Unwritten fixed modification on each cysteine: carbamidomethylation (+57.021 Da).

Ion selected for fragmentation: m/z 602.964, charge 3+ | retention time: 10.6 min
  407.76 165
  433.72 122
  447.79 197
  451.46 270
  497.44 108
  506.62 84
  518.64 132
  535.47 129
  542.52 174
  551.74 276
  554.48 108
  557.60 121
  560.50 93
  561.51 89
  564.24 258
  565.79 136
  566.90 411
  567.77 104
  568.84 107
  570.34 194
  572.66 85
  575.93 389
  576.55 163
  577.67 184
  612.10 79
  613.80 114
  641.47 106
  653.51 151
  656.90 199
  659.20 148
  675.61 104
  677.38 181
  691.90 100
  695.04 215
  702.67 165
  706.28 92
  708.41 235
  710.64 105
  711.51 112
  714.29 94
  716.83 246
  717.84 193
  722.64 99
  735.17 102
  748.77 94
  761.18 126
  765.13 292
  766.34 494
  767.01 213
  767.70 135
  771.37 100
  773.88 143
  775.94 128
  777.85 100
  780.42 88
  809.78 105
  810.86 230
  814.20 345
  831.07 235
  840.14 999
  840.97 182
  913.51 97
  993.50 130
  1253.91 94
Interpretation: KFSYSSGHVHLSSENK, probability 99%
Monoisotopic mass: 1805.8697 Da
Matched intensity: 31%
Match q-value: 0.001
Species: Homo sapiens
Neutral mass: 1805.870 Da
Order not fixed by the main ion series: S3-Y4, S5-H8, S12-E14, N15-K16
Interpreted peaks: 564.24 is y(5), 677.38 is y(6), 814.20 is y(7), 913.51 is y(8), 641.47 is y(12)++, 766.34 is y(14)++, 840.14 is y(15)++, 447.79 is b(8)++, 993.50 is b(9), 497.44 is b(9)++, 565.79 is b(10)++, 773.88 is b(14)++, 554.48 is y(10)++ or b(15)+++, 831.07 is b(15)++ or y(15)-H2O++

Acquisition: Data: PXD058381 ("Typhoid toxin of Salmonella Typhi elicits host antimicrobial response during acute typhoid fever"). Sampled organism(s): Homo sapiens. Proteins were digested with trypsin. For these measurements the instrument was LTQ Orbitrap Elite and fragmentation was done by CID. MS2 resolution: low (0.5 m/z tolerance).